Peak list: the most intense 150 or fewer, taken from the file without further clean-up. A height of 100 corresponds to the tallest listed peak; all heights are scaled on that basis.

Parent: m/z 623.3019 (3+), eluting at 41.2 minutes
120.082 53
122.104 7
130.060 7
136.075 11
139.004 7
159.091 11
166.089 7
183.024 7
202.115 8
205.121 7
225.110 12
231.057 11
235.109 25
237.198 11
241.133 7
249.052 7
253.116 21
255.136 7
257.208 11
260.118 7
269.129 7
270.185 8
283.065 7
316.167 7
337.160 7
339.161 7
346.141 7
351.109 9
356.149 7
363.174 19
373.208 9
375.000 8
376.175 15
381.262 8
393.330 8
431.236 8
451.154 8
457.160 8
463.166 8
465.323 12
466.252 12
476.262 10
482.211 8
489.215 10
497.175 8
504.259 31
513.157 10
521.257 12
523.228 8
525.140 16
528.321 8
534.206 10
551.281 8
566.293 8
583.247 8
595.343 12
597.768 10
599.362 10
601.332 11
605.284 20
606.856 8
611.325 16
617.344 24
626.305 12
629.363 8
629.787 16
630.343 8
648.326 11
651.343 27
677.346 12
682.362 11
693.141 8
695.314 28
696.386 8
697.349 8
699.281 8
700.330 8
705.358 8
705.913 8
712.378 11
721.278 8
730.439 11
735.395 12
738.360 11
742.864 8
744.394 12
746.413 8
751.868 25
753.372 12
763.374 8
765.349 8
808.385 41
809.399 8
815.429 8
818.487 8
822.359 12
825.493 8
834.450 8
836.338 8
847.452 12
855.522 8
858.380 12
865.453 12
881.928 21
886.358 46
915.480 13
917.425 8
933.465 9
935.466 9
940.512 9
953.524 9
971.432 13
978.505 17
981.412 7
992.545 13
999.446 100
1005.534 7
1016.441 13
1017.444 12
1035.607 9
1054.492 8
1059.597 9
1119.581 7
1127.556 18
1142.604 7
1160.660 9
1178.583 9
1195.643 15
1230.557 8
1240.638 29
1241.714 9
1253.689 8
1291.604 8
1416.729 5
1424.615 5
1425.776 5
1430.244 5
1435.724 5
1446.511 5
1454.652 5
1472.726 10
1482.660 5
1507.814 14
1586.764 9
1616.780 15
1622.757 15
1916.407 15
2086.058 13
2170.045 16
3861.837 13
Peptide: DM[+15.9949]PHNQFIKMMIIFS
Estimated confidence: 0.95
Runners-up: none close
Modifications: oxidation on M2
Elemental formula: C84H130N20O22S3
Calculated monoisotopic mass: 1866.8831 Da
Explained intensity: 29%
Cleavages seen: 10 of 14
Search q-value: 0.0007
Explained peaks: 120.082 imm. F; 235.109 y2-H2O; 253.116 y2; 376.175 internal MMI; 497.175 b4; 629.363 y10 2+; 629.787 b10 2+; 677.346 y11-H2O 2+; 695.314 b11 2+; 721.278 b6-H2O; 742.864 b12-H2O 2+; 746.413 y12-NH3 2+; 751.868 b12 2+; 808.385 b13 2+; 822.359 b7-CH4SO; 881.928 b14 2+; 886.358 b7; 981.412 b8-H2O; 999.446 b8; 1127.556 b9; 1240.638 y10-NH3

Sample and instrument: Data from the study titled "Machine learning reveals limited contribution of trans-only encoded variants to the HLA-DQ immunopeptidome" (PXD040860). Sample species: Homo sapiens. Recorded for this sample: run type: fraction series; strain: IHW09013; material: HLA-homozygous B lymphoblastoid cells; medium: RPMI with 15% fetal bovine serum and sodium pyruvate; extract: HLA-DQ-bound peptides (SPVL3 antibody affinity eluate); fraction: RP-HPLC fraction 27. No protease was added before measurement. The mass spectrometer was TripleTOF 5600.